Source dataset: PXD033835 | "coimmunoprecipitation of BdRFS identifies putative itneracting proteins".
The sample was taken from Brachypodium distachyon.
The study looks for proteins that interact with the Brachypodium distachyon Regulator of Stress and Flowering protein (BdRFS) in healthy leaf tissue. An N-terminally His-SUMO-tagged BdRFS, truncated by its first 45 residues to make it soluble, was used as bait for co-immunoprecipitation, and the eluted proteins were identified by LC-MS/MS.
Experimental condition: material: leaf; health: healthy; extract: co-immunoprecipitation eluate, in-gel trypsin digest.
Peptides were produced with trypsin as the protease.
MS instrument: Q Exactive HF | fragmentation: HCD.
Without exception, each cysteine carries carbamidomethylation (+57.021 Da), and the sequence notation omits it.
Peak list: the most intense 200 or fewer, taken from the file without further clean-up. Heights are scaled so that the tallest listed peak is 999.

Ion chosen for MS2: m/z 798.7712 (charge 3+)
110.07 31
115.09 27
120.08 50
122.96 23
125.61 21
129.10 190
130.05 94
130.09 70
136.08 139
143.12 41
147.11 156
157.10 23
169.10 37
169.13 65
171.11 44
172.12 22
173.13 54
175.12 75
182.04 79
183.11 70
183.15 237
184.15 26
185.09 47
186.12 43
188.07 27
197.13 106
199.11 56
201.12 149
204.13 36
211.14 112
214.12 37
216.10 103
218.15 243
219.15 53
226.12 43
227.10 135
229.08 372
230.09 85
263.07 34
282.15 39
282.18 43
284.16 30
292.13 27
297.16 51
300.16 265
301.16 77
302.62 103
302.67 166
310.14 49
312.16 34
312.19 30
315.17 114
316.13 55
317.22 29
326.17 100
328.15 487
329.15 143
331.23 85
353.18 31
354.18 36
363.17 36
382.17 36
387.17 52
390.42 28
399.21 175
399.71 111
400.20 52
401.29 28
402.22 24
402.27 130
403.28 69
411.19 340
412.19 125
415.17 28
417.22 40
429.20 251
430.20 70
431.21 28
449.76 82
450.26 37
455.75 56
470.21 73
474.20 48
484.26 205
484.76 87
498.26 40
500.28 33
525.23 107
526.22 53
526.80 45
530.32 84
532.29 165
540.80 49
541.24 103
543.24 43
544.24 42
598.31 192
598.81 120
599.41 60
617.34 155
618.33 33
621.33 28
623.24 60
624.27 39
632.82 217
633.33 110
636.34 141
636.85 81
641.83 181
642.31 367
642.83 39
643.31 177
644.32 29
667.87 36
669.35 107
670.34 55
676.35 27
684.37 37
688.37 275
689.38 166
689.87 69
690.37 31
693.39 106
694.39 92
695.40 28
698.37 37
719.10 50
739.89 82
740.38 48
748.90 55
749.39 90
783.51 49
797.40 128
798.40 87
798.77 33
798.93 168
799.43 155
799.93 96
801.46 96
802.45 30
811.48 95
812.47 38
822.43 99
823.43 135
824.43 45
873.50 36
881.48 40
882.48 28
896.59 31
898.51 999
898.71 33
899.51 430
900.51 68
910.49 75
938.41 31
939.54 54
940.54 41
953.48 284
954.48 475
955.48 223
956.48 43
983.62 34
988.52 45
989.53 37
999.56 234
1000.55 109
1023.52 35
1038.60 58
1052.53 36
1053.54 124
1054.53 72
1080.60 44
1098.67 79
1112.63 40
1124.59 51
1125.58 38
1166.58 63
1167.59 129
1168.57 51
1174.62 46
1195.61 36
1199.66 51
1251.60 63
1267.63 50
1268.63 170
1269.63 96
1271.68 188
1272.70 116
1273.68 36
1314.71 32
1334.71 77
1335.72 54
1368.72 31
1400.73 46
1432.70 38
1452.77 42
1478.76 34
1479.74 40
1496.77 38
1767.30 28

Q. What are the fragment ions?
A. y1 +R (175.12); y5 (617.34); y6 +A (688.37); y7 +I (801.46); y8 +P (898.51); y8^2 (449.76); y9 +T (999.56); y9^2 (500.28); y12 +DSL (1314.71); b4 (532.29); b5 +H (669.35); b6^2 +Q (399.21); b7 +L (910.49); b7^2 (455.75); b8^2 +G (484.26); b9 +L (1080.60); b9^2 (540.80); b10^2 +D (598.31); b11^2 +S (641.83); b12^2 +L (698.37); b13^2 +T (748.90); y8-NH3 (881.48); b5-H2O^2 (326.17); b11-H2O^2 (632.82); b13-H2O^2 (739.89); prec^3 (798.77); internal PIA (282.18); internal LTP (312.19); H immonium (110.07); F immonium (120.08); b6^2 isotope (399.71); y8^2 isotope (450.26); b8^2 isotope (484.76); b10^2 isotope (598.81); b11-H2O^2 isotope (633.33); y6 isotope (689.38); b13-H2O^2 isotope (740.38); y7 isotope (802.45); y8-NH3 isotope (882.48); y8 isotope (899.51); y8 2nd isotope (900.51)

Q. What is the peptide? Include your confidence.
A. RLFDHQLGLDSLTPIASIQNR (99%)

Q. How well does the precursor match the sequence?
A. Using the theoretical m/z of 798.7678, one obtains an error of +4.3 ppm.

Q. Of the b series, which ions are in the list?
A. b4, b5, b6, b7, b8, b9, b10, b11, b12 and b13.